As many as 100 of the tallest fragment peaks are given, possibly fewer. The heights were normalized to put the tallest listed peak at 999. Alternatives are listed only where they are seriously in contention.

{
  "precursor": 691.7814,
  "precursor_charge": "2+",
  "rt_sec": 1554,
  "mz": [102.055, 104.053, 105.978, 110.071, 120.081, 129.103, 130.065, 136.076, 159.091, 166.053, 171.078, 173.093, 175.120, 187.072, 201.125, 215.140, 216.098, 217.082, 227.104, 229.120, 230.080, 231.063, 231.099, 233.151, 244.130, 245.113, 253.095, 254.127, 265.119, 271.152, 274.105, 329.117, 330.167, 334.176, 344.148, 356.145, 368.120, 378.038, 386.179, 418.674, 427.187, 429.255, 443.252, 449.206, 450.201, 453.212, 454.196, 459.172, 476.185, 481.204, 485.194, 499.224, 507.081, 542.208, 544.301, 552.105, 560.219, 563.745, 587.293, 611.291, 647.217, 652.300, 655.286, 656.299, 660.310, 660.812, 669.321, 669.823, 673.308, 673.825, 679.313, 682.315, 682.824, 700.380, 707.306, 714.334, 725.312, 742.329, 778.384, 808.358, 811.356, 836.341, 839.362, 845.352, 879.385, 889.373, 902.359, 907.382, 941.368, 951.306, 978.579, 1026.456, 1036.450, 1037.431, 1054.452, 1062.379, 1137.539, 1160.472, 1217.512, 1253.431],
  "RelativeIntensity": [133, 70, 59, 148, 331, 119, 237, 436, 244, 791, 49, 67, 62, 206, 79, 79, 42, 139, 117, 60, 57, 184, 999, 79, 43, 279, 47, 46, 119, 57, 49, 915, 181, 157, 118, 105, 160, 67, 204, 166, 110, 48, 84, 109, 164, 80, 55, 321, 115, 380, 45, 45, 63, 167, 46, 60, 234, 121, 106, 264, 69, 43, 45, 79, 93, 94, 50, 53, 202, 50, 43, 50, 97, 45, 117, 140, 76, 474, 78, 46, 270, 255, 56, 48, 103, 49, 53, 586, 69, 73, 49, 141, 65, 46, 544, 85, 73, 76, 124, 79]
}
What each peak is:
m/z 166.053: y1
m/z 329.117: y2
m/z 476.185: y3
m/z 902.359: y7
m/z 253.095: b2
m/z 368.120: b3
m/z 481.204: b4
m/z 707.306: b6
m/z 836.341: b7
m/z 418.674: b7^2
m/z 907.382: b8
m/z 454.196: b8^2
m/z 1054.452: b9
m/z 1217.512: b10
m/z 265.119: y2-CH4SO
m/z 889.373: b8-H2O
m/z 453.212: a4
m/z 879.385: a8
m/z 1026.456: a9
m/z 344.148: int(DDL)
m/z 356.145: int(PEE)
m/z 102.055: Imm-E
m/z 104.053: Imm-M
m/z 110.071: Imm-H
m/z 120.081: Imm-F
m/z 136.076: Imm-Y
Sequences that fit:
1) HDDLPEEAFYM(+15.99) - almost certain, 99%
Calculated monoisotopic mass: 1381.5496 Da
Share of listed intensity explained: 41%
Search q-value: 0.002
Measured neutral mass: 1381.548 Da

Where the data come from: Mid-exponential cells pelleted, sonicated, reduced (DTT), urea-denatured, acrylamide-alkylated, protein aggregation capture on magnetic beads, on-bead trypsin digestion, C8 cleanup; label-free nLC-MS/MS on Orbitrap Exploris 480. Sample conditions: organism: Desulfofundulus kuznetsovii; strain: TPOSR; material: cells; genotype: wild type; treatment: electron donor: lactate (control); dose: 20 mM; time: mid-exponential phase; setting: 55 °C. Digestion was done with trypsin. The mass spectrometer used was Orbitrap Exploris 480, with HCD as the fragmentation method.